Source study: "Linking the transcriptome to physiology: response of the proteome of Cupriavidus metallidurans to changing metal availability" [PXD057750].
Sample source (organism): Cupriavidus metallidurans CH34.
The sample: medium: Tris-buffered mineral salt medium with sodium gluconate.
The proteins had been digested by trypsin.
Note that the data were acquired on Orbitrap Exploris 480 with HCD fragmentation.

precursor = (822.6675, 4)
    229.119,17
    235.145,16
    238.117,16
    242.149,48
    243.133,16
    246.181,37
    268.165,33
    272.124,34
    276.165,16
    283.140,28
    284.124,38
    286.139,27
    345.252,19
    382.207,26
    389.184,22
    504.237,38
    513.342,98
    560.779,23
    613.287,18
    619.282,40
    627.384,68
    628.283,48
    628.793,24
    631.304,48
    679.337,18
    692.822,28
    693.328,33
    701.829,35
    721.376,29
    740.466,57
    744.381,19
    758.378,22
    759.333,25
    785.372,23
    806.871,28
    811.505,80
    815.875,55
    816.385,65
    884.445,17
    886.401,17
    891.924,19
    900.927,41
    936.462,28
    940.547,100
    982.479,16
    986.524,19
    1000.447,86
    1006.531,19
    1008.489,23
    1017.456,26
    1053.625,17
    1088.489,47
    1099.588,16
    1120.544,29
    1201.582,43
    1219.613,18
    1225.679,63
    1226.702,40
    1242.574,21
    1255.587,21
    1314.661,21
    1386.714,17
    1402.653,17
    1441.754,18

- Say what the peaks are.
  229.119 [int. ID], 242.149 [b2], 243.133 [int. IE], 246.181 [y2], 268.165 [int. PAV], 272.124 [int. VGD], 283.140 [int. NPA], 286.139 [int. DIG], 345.252 [y3], 382.207 [int. NPAV], 389.184 [b3], 513.342 [y5], 619.282 [b11-18(2+)], 627.384 [y6], 628.283 [b11(2+)], 631.304 [int. PGTFID], 692.822 [b12-18(2+)], 693.328 [b12-18(2+) M+1], 701.829 [b12(2+)], 740.466 [y7], 758.378 [b13(2+)], 806.871 [b14-18(2+)], 811.505 [y8], 815.875 [b14(2+)], 886.401 [b7], 891.924 [b16-18(2+)], 900.927 [b16(2+)], 940.547 [y9], 982.479 [b17(2+)], 1000.447 [b8], 1053.625 [y10], 1225.679 [y12], 1255.587 [b11], 1402.653 [b12], 1441.754 [y27-17(2+)]

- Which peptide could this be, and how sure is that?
  LQM[Oxidation]PDRENPGTFIDIGYVGDIEAINPAVVK
Assignment confidence: 99%